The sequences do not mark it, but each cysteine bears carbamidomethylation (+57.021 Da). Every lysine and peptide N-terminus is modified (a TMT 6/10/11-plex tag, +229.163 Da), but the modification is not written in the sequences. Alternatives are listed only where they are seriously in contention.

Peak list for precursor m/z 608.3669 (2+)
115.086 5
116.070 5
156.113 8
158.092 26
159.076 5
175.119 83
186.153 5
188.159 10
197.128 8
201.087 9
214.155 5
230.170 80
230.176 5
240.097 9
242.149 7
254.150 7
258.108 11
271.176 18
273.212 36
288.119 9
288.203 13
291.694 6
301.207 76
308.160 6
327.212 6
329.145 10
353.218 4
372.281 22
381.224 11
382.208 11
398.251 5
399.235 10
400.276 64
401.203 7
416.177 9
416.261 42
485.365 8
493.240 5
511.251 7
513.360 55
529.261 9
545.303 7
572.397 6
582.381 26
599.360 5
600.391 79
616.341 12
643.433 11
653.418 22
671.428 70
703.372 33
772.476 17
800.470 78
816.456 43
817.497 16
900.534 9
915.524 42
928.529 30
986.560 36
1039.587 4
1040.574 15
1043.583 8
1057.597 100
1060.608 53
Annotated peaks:
y1-NH3 158.092
int(SA) 159.076
y1 175.119
int(AE) 201.087
int(QL-CO) 214.155
intact tag 230.170
int(EQ-H2O) 240.097
int(QL) 242.149
int(EQ) 258.108
y2-NH3 271.176
a1 273.212
int(SAE) 288.119
y2 288.203
b1 301.207
int(AEQ) 329.145
a2 372.281
y3-H2O 398.251
y3-NH3 399.235
b2 400.276
int(LSAE) 401.203
int(SAEQ) 416.177
y3 416.261
a3 485.365
b3 513.360
y4 545.303
a4 572.397
b4-H2O 582.381
prec-H2O^2+ 599.360
b4 600.391
y5 616.341
a5 643.433
b5-H2O 653.418
b5 671.428
y6 703.372
a6 772.476
b6 800.470
y7 816.456
a7 900.534
y8 915.524
b7 928.529
Possible sequences: {"AVLSAEQLR": "confident"}
Modified residues: only the fixed ones
Chemical formula: C50[13C]4H95N14[15N]O16
Calculated monoisotopic mass: 1214.7186 Da
Error: +0.6 ppm
Matched intensity: 76%
Bond coverage: 8 of 8
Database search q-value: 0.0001
Order taken from the database: none

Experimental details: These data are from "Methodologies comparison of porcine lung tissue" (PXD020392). Sample from Sus scrofa domesticus. Lung proteins extracted by boiling in SDS/NP-40 lysis buffer, BCA and in-gel quantitation, TMT 11-plex labelling, peptide fractionation, Orbitrap LC-MS with MS2, SPS-MS3 or RTS-MS3 acquisition. Proteolysis: trypsin. Note that the data were acquired on Orbitrap Fusion Lumos with HCD fragmentation.